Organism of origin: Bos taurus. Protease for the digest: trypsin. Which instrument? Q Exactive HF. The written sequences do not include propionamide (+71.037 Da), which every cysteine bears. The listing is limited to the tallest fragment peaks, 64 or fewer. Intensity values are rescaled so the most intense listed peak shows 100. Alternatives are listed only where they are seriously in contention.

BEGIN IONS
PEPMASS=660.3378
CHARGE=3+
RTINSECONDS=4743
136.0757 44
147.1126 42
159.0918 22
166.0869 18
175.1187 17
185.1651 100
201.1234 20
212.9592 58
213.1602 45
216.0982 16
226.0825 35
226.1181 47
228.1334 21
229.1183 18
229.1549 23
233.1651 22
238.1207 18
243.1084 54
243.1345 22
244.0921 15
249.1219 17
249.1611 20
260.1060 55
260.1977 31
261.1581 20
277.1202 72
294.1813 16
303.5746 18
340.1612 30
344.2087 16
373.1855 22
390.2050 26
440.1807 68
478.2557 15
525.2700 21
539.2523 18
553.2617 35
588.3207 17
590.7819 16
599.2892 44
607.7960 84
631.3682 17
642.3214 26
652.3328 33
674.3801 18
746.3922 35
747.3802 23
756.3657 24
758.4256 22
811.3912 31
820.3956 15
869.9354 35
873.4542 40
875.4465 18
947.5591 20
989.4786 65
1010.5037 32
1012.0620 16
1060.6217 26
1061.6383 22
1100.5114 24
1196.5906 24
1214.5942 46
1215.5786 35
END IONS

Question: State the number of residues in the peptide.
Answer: The peptide has 16 residues.

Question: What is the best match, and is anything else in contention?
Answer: VLFEYIPQNEDELELK
Estimated probability: 99%
Not ruled out: -

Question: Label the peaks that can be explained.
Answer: 136.0757 (Imm-Y), 147.1126 (y1), 185.1651 (a2), 213.1602 (b2), 260.1977 (y2), 340.1612 (int PQN), 390.2050 (int LFE), 440.1807 (int FEY), 599.2892 (y10-NH3++), 607.7960 (y10++), 631.3682 (y5), 652.3328 (b5), 746.3922 (y6), 875.4465 (y7), 989.4786 (y8), 1100.5114 (y9-NH3), 1196.5906 (y10-H2O), 1214.5942 (y10)

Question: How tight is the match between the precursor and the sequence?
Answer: The calculated m/z comes out at 660.3385, for an error of -1.0 ppm.